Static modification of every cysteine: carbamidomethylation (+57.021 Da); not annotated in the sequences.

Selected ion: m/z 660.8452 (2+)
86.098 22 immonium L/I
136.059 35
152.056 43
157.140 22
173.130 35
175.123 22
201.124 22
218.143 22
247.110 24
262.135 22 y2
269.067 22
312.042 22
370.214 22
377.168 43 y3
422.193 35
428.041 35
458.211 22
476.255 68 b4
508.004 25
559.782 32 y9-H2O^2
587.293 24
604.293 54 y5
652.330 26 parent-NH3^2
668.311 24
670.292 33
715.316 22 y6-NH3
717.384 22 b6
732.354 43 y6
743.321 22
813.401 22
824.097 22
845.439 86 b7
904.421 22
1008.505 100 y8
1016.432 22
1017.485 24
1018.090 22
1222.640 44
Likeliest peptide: LAQYIQQVDDK (0.99)
Chemical formula: C58H93N15O20
Precursor error: +2.8 ppm
Bonds covered: 7 of 10
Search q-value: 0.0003
From protein: Chain length determinant protein (wzzB, P76372)
Position in protein: 148-158
Measured neutral mass: 1319.676 Da

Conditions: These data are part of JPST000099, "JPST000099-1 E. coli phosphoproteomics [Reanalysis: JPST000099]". The material is from Escherichia coli. Sample conditions: extract: phosphopeptide enrichment. Proteolysis was carried out with trypsin. Spectra from TripleTOF 5600.